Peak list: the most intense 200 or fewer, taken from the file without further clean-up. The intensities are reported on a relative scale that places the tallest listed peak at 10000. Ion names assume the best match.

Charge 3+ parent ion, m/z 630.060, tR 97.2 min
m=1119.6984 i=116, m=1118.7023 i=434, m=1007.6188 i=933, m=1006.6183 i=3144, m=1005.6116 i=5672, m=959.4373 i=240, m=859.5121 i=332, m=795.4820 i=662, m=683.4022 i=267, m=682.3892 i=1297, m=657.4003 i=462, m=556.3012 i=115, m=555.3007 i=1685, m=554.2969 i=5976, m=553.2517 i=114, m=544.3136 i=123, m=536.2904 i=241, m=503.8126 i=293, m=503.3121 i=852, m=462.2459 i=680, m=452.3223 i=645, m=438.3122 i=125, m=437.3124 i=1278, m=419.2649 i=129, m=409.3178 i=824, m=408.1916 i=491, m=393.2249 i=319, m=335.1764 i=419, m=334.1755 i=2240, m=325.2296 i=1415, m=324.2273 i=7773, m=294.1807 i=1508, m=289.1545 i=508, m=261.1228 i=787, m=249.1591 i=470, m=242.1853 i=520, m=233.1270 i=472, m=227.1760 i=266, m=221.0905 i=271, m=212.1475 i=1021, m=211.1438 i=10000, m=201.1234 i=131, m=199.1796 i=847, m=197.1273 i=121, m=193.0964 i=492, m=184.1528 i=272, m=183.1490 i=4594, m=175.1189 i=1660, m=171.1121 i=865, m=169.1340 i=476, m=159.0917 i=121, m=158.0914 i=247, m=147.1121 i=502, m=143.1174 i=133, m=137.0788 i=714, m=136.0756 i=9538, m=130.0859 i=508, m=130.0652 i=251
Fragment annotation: 130.09 -> y1-NH3; 136.08 -> Y immonium; 137.08 -> Y immonium+i; 143.12 -> a2; 147.11 -> y1; 171.11 -> b2; 183.15 -> internal LP-CO; 184.15 -> internal LP-CO+i; 193.10 -> internal GY-CO; 199.18 -> internal LL-CO; 211.14 -> internal LP; 212.15 -> internal LP+i; 221.09 -> internal GY; 227.18 -> internal LL; 233.13 -> internal PY-CO; 242.19 -> internal IK; 261.12 -> internal PY; 294.18 -> y2; 324.23 -> internal LPL; 325.23 -> internal LPL+i; 334.18 -> b3; 335.18 -> b3+i; 408.19 -> internal PYF; 437.31 -> internal LPLL; 438.31 -> internal LPLL+i; 452.32 -> internal PLIK; 503.31 -> y8^2; 503.81 -> y8^2+i; 544.31 -> b5; 554.30 -> y4; 555.30 -> y4+i; 556.30 -> y4+2i; 657.40 -> b6; 682.39 -> y5; 795.48 -> y6; 1005.61 -> y8; 1006.62 -> y8+i; 1007.62 -> y8+2i; 1118.70 -> y9; 1119.70 -> y9+i
What it could be:
- IGYLPLLIPLIKPYFK | 99%
Theoretical neutral mass: 1887.1638 Da | Intensity explained: 91% | Neutral mass: 1887.158 Da

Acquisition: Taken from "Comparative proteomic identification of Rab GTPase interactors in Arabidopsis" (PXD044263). Taxon: Arabidopsis thaliana. Experimental condition: strain: Col-0; material: roots; treatment: naphthyl acetic acid; dose: 5 µM; time: 3 days after treatment (17 days growth); medium: 0.3x Murashige and Skoog, 1% sucrose, liquid; extract: anti-GFP co-immunoprecipitation of crosslinked microsomes. The sample was digested using trypsin. Acquired on Q Exactive.